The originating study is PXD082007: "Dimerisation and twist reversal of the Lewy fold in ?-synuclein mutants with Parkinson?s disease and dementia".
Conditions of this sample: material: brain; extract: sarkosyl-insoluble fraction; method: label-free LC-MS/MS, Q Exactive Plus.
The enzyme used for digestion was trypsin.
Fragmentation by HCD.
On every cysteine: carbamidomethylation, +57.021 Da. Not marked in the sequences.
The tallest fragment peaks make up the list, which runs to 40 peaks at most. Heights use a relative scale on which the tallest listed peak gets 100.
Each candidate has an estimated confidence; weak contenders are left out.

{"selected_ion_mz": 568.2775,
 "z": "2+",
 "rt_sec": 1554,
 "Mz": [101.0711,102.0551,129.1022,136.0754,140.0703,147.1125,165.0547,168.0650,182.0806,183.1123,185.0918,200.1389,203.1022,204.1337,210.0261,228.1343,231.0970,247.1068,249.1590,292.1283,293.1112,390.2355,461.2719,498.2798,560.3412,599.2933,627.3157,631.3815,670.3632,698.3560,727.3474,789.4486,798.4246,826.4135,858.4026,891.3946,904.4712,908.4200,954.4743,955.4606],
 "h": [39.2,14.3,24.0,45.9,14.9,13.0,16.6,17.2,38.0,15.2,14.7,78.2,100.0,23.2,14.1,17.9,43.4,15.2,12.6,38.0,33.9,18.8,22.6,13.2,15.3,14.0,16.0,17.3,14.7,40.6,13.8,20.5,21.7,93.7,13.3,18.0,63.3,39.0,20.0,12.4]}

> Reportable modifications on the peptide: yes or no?
None to report.

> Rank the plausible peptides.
{"NLNREAQQY": "very strong"}

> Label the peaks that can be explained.
101.0711 -> immonium Q; 102.0551 -> immonium E; 136.0754 -> immonium Y; 182.0806 -> y1+; 200.1389 -> a2+; 228.1343 -> b2+; 292.1283 -> y2-H2O+; 293.1112 -> y2-NH3+; 498.2798 -> b4+; 627.3157 -> b5+; 670.3632 -> a6+; 698.3560 -> b6+; 798.4246 -> a7+; 826.4135 -> b7+; 891.3946 -> y7-NH3+; 908.4200 -> y7+; 954.4743 -> b8+

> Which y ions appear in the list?
y1 and y7.

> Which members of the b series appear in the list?
b2, b4, b5, b6, b7 and b8.

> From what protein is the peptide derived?
Golgi-associated plant pathogenesis-related protein 1 (GLIPR2, Q9H4G4), residues 34 to 42.

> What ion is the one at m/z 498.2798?
m/z 498.2798 is due to b4+, that is, the first 4 residues (NLNR), charge 1+.